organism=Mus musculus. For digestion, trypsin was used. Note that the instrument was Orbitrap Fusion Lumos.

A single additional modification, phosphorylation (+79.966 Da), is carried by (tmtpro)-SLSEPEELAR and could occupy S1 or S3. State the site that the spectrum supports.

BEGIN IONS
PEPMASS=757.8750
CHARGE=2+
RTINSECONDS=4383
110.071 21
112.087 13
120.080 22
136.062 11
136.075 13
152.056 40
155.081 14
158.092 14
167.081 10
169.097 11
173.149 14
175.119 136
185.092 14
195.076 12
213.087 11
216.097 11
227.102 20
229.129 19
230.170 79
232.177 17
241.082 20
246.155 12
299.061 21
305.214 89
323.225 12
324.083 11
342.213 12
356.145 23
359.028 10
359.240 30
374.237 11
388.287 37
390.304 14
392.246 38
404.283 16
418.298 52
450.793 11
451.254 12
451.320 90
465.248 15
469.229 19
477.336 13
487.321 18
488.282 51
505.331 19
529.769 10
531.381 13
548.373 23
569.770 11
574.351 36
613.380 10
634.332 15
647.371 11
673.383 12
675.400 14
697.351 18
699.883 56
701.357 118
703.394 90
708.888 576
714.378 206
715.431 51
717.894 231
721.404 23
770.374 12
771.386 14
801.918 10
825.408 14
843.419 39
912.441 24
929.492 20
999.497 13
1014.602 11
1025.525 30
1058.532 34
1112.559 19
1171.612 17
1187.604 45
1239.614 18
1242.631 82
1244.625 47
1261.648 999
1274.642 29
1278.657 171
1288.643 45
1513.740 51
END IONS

Supporting ion data: b1 at 392.246 and b2 at 505.331. Fit: S3, not S1. The site is S3: (tmtpro)-SLS(ph)EPEELAR.

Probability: 99%
Peak labels: [(112.087, "imm(R-NH3)"), (158.092, "y1-NH3"), (175.119, "y1"), (229.129, "y2-NH3"), (246.155, "y2"), (305.214, "cleaved tag"), (342.213, "y3-NH3"), (356.145, "int EPE"), (359.240, "y3"), (392.246, "b1"), (469.229, "int PEEL"), (477.336, "a2"), (487.321, "b2-H2O"), (488.282, "y4"), (505.331, "b2"), (574.351, "b3-H3PO4"), (697.351, "y6-NH3"), (703.394, "b4-H3PO4"), (708.888, "p-H3PO4 2+"), (714.378, "y6"), (825.408, "y7-H2O"), (843.419, "y7"), (912.441, "y8-H3PO4"), (929.492, "b6-H3PO4"), (1025.525, "y9-H3PO4"), (1058.532, "b7-H3PO4"), (1171.612, "b8-H3PO4")]